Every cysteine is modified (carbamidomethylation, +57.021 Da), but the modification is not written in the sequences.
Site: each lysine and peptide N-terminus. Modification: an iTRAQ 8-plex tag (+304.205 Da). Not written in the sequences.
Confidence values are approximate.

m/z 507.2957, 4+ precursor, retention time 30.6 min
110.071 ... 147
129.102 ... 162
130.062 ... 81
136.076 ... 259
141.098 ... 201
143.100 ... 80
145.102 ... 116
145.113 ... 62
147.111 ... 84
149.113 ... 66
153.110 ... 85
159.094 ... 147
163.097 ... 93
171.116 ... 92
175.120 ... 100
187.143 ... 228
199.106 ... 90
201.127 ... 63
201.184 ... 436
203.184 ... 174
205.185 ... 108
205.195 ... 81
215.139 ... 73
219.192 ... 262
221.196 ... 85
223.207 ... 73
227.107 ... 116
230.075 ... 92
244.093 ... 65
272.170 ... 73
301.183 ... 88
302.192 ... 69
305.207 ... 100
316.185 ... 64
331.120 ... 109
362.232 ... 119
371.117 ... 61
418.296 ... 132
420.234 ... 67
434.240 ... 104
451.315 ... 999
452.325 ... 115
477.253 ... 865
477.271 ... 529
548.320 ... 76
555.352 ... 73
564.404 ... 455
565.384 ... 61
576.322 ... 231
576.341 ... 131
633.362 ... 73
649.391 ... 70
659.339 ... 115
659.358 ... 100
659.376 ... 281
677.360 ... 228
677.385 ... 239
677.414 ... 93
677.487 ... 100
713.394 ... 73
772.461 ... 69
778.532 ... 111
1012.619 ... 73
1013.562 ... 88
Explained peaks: 451.315 is y1, 477.253 is b2, 564.404 is y2, 677.385 is b4, 576.322 is b3, 362.232 is b1, 778.532 is y4, 659.358 is b4-H2O, 677.487 is y3, 772.461 is b5-H2O, 244.093 is internal-DGA, 316.185 is internal-TIT
ID: GDVTITNDGATILK [firm, 99%]
PTMs: only the fixed ones
Calculated mass: 2025.1567 Da
Precursor error: -1.5 ppm
Backbone bonds with an ion: 8 of 13
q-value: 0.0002
Measured neutral mass: 2025.154 Da
Stretches of unproven order: I5-A10

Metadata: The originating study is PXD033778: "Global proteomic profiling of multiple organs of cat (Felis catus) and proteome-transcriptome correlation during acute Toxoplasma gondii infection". Source organism: Felis catus. Conditions of this sample: time: 7 days post-infection. Proteolytic enzyme: trypsin. Acquired on TripleTOF 5600.